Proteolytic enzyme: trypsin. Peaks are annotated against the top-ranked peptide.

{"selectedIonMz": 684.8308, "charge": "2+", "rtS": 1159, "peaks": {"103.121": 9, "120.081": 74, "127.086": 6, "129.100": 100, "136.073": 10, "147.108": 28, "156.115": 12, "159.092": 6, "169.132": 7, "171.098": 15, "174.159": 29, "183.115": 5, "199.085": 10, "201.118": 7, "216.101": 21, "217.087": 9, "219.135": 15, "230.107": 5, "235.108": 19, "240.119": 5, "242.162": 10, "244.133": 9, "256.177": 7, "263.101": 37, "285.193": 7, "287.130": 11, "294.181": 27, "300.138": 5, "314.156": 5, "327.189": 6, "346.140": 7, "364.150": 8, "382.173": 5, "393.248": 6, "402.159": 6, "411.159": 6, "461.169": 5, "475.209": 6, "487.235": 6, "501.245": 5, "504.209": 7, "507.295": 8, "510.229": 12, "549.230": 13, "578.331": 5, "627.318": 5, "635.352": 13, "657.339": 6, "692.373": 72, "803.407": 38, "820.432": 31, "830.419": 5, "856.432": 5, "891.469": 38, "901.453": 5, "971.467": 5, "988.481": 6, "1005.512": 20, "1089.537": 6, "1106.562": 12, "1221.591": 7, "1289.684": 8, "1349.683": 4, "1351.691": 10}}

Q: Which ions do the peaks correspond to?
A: y2 = 294.181, y3 = 393.248, y4 = 507.295, y5 = 578.331, y6 = 635.352, y7 = 692.373, y8 = 820.432, y9 = 891.469, y10 = 1005.512, y11 = 1106.562, y12 = 1221.591, b2 = 263.101, b3 = 364.150, b5 = 549.230, y8-NH3 = 803.407, y10-NH3 = 988.481, y11-NH3 = 1089.537, b3-H2O = 346.140, b4-NH3 = 461.169, a2 = 235.108, DTNA internal = 402.159, Imm-F = 120.081

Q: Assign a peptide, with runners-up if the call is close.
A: FDTNAQGGANVFK
How sure: confident, 99%